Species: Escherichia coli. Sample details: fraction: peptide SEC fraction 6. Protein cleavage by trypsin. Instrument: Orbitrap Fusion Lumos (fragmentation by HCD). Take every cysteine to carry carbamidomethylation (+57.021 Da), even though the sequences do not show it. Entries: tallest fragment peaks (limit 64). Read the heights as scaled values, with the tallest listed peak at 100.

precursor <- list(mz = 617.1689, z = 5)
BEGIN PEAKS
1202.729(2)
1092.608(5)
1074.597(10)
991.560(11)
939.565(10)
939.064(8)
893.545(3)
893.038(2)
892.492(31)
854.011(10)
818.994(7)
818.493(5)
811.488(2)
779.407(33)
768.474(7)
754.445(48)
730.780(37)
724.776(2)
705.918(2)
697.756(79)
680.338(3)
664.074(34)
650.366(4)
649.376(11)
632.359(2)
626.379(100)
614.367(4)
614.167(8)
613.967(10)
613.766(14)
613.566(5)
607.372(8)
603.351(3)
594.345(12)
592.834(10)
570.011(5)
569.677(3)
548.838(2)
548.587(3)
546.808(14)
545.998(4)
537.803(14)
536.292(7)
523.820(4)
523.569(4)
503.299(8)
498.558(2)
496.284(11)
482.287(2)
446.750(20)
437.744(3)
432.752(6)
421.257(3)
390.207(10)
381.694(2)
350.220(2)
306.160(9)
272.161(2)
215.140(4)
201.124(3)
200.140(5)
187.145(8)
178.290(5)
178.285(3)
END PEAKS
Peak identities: 306.160 is y2 +MR, 536.292 is y9²⁺, 592.834 is y10²⁺ +I, 649.376 is y11²⁺ +L, 705.918 is y12²⁺ +I, 754.445 is y13²⁺ +P, 503.299 is y13³⁺, 818.493 is y14²⁺ +K, 545.998 is y14³⁺, 854.011 is y15²⁺ +A, 569.677 is y15³⁺, 607.372 is y16³⁺ +L, 939.064 is y17²⁺ +G, 626.379 is y17³⁺, 664.074 is y18³⁺ +L, 697.756 is y19³⁺ +T, 730.780 is y20³⁺ +V, 768.474 is y21³⁺ +L, 811.488 is y22³⁺ +E, 350.220 is b3 +VLH, 421.257 is b4 +A, 650.366 is b6 +TQ, 779.407 is b7 +E, 390.207 is b7²⁺, 892.492 is b8 +L, 446.750 is b8²⁺, 991.560 is b9 +V, 496.284 is b9²⁺, 1092.608 is b10 +T, 546.808 is b10²⁺, 603.351 is b11²⁺ +L, 893.038 is b17²⁺, 632.359 is b6-H2O, 381.694 is b7-NH3²⁺, 437.744 is b8-H2O²⁺, 1074.597 is b10-H2O, 537.803 is b10-H2O²⁺, 594.345 is b11-H2O²⁺, 613.566 is prec-H2O⁵⁺, 613.766 is prec-NH3⁵⁺, 187.145 is int(TL-CO), 200.140 is int(AK), 201.124 is int(VT), 215.140 is int(TL), 272.161 is int(TLG), 570.011 is y15³⁺+i, 613.967 is prec-NH3⁵⁺+i, 614.167 is prec-NH3⁵⁺+2i, 614.367 is prec-NH3⁵⁺+3i, 818.994 is y14²⁺+i, 893.545 is b17²⁺+i, 939.565 is y17²⁺+i
Candidate: VLHATQELVTLGLAKPILIGRPNVIEMR
Conf.: near certain, 99%
Modifications: none
Error: +6.0 ppm
Matched intensity: 94%
Backbone bonds with an ion: 17 of 27
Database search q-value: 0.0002
Protein match: NADP-dependent malic enzyme (maeB, P76558)
Location: 455-482
Observed mass: 3080.808 Da
Residues the ladder does not order: V1-H3, T5-Q6, G20-E26, M27-R28